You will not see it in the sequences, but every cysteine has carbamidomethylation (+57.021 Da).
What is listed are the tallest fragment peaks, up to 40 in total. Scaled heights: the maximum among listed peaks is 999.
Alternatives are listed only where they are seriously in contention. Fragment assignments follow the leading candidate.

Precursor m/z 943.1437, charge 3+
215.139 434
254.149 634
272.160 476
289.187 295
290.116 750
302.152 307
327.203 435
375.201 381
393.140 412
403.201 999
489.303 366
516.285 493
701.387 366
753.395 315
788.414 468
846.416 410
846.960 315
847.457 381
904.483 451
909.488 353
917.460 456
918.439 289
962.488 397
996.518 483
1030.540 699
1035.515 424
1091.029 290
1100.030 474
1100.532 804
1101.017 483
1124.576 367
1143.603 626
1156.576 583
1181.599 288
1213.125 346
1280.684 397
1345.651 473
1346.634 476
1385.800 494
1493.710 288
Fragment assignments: 289.187 (y3), 489.303 (y5), 701.387 (y7), 788.414 (y8), 917.460 (y9), 1030.540 (y10), 1280.684 (y12), 846.960 (y16^2), 904.483 (y17^2), 1035.515 (y19^2), 1100.030 (y20^2), 1156.576 (y21^2), 215.139 (b2), 272.160 (b3), 403.201 (b4), 516.285 (b5), 1091.029 (y20-18^2), 1124.576 (y21-64^2), 254.149 (b3-18), 290.116 (int(TGM)), 302.152 (int(GML)), 847.457 (y16^2 iso1), 1100.532 (y20^2 iso1)
Matches: {"ITGMLLEM[+15.9949]DN[+0.9840]GELLHLLESPDSLAAK": 0.95}
Mods: oxidation on M8 and deamidation on N10; Calculated monoisotopic mass: 2826.4031 Da; Backbone bonds with an ion: 15 of 25; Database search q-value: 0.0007; Source protein: Polyadenylate-binding protein (PABP, D8LTD5); Protein positions: 647-672; Species: Ectocarpus siliculosus; Observed mass: 2826.409 Da

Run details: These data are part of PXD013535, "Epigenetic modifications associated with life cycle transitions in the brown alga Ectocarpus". Sampled organism(s): Ectocarpus siliculosus. Sample conditions: strain: Ec32; material: histones from isolated nuclei; extract: acid-extracted histones, SDS-PAGE gel band, protease digest. The proteins had been digested by trypsin. Precursors were fragmented using HCD; instrument: Q Exactive HF-X.